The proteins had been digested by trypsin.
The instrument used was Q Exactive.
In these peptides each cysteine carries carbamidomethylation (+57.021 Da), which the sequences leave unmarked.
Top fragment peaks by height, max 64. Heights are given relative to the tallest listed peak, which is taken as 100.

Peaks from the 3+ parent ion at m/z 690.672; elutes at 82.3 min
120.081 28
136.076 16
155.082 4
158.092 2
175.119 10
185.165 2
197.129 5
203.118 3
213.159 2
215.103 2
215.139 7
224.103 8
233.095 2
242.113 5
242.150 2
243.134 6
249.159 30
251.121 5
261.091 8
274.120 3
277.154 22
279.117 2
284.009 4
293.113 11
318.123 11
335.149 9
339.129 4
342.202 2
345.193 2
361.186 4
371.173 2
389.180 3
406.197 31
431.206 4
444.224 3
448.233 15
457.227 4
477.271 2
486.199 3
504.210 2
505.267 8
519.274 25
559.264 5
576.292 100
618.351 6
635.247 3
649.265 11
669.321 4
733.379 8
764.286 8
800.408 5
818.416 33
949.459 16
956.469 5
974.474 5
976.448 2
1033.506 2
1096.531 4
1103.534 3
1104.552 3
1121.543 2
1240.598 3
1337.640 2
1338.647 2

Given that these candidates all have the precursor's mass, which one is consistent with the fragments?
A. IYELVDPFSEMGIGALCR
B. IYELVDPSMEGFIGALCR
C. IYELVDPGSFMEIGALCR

(C)

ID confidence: confident, 99%
Ions assigned: 175.119 = y1, 335.149 = y2, 448.233 = y3, 576.292 = y5, 345.193 = y6++, 818.416 = y7, 949.459 = y8, 1096.531 = y9, 1240.598 = y11, 1337.640 = y12, 669.321 = y12++, 277.154 = b2, 406.197 = b3, 519.274 = b4, 618.351 = b5, 733.379 = b6, 974.474 = b9, 1121.543 = b10, 158.092 = y1-NH3, 318.123 = y2-NH3, 431.206 = y3-NH3, 559.264 = y5-NH3, 800.408 = y7-H2O, 956.469 = b9-H2O, 1103.534 = b10-H2O, 249.159 = a2, 155.082 = int(PG), 185.165 = int(LV-CO), 213.159 = int(LV), 215.103 = int(VD), 215.139 = int(EL-CO), 224.103 = int(PGS-H2O), 233.095 = int(ME-CO), 242.113 = int(PGS), 242.150 = int(IGA), 243.134 = int(EL), 251.121 = int(FM-CO), 261.091 = int(ME), 274.120 = int(LC), 279.117 = int(FM), 293.113 = int(YE), 342.202 = int(ELV), 389.180 = int(PGSF), 457.227 = int(ELVD), 505.267 = int(YELV), 649.265 = int(PGSFME), 120.081 = imm. F, 136.076 = imm. Y, 1104.552 = b10-H2O iso1, 1338.647 = y12 iso1